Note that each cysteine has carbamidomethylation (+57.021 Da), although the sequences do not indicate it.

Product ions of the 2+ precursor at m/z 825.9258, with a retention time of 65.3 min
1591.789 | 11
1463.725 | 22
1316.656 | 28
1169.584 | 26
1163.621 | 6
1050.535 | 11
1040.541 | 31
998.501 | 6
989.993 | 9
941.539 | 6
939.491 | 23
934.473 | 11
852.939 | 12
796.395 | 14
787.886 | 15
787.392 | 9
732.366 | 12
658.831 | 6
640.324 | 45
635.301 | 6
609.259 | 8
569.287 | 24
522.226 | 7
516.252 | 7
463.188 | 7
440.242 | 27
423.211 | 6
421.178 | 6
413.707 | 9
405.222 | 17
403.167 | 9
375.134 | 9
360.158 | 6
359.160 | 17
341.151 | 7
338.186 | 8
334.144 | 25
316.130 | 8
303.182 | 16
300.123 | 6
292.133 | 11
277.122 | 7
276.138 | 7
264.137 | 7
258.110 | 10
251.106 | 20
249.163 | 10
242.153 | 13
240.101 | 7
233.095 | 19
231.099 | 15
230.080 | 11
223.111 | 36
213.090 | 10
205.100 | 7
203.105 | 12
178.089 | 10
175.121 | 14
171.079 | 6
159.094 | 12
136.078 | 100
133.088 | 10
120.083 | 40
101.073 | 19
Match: MENLIQQLVEDYR (45%)
Measured neutral mass: 1649.837 Da
Peak identities:
101.073	immonium Q
136.078	immonium Y
175.121	y1
233.095	a2
338.186	y2
375.134	b3
1050.535	y8
1163.621	y9

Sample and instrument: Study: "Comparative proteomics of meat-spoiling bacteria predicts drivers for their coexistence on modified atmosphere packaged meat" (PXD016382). Enzyme: trypsin. Spectra from Q Exactive HF-X, fragmentation method HCD.